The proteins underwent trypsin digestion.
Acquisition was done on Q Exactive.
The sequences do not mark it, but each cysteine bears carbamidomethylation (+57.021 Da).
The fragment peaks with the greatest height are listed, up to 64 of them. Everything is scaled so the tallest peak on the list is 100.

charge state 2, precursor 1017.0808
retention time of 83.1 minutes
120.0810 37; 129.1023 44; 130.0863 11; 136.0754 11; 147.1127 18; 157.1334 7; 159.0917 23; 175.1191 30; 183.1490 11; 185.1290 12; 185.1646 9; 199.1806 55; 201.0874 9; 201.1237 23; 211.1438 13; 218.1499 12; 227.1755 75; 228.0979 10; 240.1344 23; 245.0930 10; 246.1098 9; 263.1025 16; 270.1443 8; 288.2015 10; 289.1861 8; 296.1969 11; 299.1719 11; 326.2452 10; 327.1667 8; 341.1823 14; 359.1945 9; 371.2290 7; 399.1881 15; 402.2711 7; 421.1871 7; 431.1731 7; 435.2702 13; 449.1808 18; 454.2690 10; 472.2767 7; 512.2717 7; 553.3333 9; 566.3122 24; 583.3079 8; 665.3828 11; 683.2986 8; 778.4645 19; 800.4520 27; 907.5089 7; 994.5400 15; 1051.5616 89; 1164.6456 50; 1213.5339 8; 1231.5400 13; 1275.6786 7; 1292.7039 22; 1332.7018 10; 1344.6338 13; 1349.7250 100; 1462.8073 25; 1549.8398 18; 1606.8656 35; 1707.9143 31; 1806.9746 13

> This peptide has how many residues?
19 amino acid residues.

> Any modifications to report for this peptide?
No.

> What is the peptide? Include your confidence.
{"ILVTGSLGQIGSELVMFLR": "99%"}

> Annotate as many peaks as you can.
120.0810 is imm. F | 175.1191 is y1 | 199.1806 is a2 | 201.1237 is int(VT) | 227.1755 is b2 | 228.0979 is int(TGS-H2O) | 246.1098 is int(TGS) | 288.2015 is y2 | 299.1719 is int(LGQ) | 326.2452 is b3 | 359.1945 is int(TGSL) | 371.2290 is int(LVTG) | 435.2702 is y3 | 553.3333 is b6-H2O | 566.3122 is y4 | 665.3828 is y5 | 778.4645 is y6 | 907.5089 is y7 | 994.5400 is y8 | 1051.5616 is y9 | 1164.6456 is y10 | 1275.6786 is y11-NH3 | 1292.7039 is y11 | 1332.7018 is y12-NH3 | 1349.7250 is y12 | 1462.8073 is y13 | 1549.8398 is y14 | 1606.8656 is y15 | 1707.9143 is y16 | 1806.9746 is y17

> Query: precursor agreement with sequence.
A theoretical m/z of 1017.0768 puts the error at +3.9 ppm.